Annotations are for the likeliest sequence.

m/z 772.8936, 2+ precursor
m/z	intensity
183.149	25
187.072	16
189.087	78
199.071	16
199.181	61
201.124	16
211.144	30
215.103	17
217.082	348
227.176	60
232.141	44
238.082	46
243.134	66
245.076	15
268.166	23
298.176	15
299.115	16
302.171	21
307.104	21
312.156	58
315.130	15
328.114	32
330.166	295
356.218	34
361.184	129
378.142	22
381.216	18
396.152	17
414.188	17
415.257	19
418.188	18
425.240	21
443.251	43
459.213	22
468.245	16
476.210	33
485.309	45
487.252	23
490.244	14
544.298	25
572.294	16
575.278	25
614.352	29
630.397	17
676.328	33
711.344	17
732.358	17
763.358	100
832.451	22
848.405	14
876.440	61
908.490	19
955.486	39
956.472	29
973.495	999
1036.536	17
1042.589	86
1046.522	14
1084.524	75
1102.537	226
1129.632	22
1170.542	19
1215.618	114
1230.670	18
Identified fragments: 232.141: y2 +GR; 361.184: y3 +E; 476.210: y4 +D; 575.278: y5 +V; 676.328: y6 +T; 763.358: y7 +S; 876.440: y8 +L; 973.495: y9 +P; 487.252: y9++; 1102.537: y10 +E; 1215.618: y11 +L; 217.082: b2 +SE; 330.166: b3 +L; 443.251: b4 +L; 572.294: b5 +E; 955.486: y9-H2O; 956.472: y9-NH3; 1084.524: y10-H2O; 199.071: b2-H2O; 312.156: b3-H2O; 425.240: b4-H2O; 189.087: a2; 302.171: a3; 415.257: a4; 544.298: a5; 183.149: internal PL-CO; 187.072: internal EG; 199.181: internal LL-CO; 201.124: internal LS; 211.144: internal PL; 215.103: internal VD; 227.176: internal LL; 243.134: internal EL; 245.076: internal DE; 298.176: internal PLS; 356.218: internal ELL
Top candidate: SELLEPLSTVDEGR
Confidence: confident, 99%
Next best: none close
Theoretical neutral mass: 1543.7730 Da; Precursor error: -0.2 ppm; Share of listed intensity explained: 83%; Bonds covered: 11 of 13; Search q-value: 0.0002; Species: Chlorobaculum tepidum; Observed mass: 1543.773 Da; Stretches of unproven order: S1-E2, G13-R14

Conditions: In terms of species, the sample is from Chlorobaculum tepidum TLS. Experimental condition: material: extracellular sulfur globules; time: 40 hours post incubation. The enzyme used for digestion was trypsin. Fragmentation type: HCD.